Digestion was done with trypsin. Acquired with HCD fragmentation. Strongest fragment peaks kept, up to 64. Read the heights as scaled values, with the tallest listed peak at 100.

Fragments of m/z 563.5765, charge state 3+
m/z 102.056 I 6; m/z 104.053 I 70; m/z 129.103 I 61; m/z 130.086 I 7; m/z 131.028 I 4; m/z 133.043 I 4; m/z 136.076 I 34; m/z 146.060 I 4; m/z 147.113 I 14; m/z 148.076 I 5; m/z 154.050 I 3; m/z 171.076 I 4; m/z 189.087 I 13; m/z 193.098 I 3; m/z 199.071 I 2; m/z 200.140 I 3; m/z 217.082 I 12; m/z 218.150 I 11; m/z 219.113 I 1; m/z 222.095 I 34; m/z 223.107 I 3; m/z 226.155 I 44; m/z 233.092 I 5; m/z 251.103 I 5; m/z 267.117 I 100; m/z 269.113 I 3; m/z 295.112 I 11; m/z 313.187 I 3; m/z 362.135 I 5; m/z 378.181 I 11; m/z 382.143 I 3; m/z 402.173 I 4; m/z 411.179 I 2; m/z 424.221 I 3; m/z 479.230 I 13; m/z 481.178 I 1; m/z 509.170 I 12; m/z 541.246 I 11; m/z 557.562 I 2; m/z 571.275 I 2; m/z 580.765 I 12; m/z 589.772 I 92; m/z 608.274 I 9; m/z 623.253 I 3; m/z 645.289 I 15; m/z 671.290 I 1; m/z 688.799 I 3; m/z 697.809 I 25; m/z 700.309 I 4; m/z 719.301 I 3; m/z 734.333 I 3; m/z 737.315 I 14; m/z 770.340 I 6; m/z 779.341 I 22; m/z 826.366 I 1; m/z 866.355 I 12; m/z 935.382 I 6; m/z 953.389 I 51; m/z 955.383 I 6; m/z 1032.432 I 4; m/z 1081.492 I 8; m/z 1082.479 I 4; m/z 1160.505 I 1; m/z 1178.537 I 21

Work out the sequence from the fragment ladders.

The precursor sits at m/z 563.5765 with charge 3+, so the neutral mass is 1687.708 Da.

Reading the y ions from the C-terminus, with water plus a proton (19.018) as the start:
y1 147.113: +128.095 = K
y2 218.150: +71.037 = A
y3 378.181: +160.031 = C(+57.02)
y4 479.230: +101.049 = T
y5 608.274: +129.044 = E
y6 737.315: +129.041 = E
y7 866.355: +129.040 = E
y8 953.389: +87.034 = S
y9 1081.492: +128.103 = K
y10 1178.537: +97.045 = P
MH+ - last y ion: 510.18 = residues left unassigned

b series, read from the N-terminus, beginning at a proton (1.007):
b2 295.112: +294.105 = possibly F + M(+15.99), or M + Y
b3 382.143: +87.031 = S

Between the cleavages of b 382.143 and y 1178.537, by the precursor mass: 129.04 = E

Sequence with mass gaps: [gap 294.105]SEPKSEEETC[Carbamidomethyl]AK.

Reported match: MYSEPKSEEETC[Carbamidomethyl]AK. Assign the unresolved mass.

294.105 Da is MY, whose residues add up to 294.104.
The peptide's calculated mass is 1687.707 Da.

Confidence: 99%
Annotation: 147.11 [y1] | 218.15 [y2] | 378.18 [y3] | 479.23 [y4] | 608.27 [y5] | 737.32 [y6] | 866.36 [y7] | 953.39 [y8] | 1081.49 [y9] | 541.25 [y9^2+] | 1178.54 [y10] | 589.77 [y10^2+] | 697.81 [y12^2+] | 779.34 [y13^2+] | 295.11 [b2] | 382.14 [b3] | 129.10 [y1-H2O] | 130.09 [y1-NH3] | 200.14 [y2-H2O] | 580.77 [y10-H2O^2+] | 645.29 [y11-H2O^2+] | 688.80 [y12-H2O^2+] | 770.34 [y13-H2O^2+] | 719.30 [b6-NH3] | 935.38 [b8-NH3] | 267.12 [a2] | 189.09 [SE-CO internal] | 199.07 [SE-H2O internal] | 217.08 [SE internal] | 223.11 [YS-CO internal] | 226.16 [PK internal] | 233.09 [YS-H2O internal] | 251.10 [YS internal] | 313.19 [PKS internal] | 571.28 [PKSEE internal] | 102.06 [imm. E] | 104.05 [imm. M] | 133.04 [imm. C(cam)] | 136.08 [imm. Y]